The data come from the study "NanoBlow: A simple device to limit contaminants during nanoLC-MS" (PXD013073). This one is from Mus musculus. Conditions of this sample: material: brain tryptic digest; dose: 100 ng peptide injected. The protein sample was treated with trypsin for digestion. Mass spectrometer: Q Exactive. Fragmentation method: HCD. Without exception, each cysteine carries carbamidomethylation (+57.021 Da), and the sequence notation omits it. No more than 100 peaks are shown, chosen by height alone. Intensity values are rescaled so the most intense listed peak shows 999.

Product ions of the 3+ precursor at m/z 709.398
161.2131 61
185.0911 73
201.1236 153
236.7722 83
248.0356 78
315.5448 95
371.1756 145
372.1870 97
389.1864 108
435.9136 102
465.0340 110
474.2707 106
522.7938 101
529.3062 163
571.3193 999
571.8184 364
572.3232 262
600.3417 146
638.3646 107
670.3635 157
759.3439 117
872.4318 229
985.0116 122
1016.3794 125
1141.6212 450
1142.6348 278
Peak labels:
- 571.3193: y10(2+)
- 1141.6212: y10
- 571.8184: y10(2+) 13C
- 572.3232: y10(2+) 13C2
- 872.4318: b9
- 670.3635: b7
- 371.1756: b4-H2O
- 389.1864: b4
- 474.2707: y8(2+)
- 522.7938: y9(2+)
Candidate sequences:
- IGM(ox)AIPAMAIPPVIMNTLEK (good)
Molecular formula: C95H164N22O26S3; Explained intensity: 60%; Precursor neutral mass: 2125.172 Da; Stretches of unproven order: I1-A4, I5-A7, M8-A9, V13-K20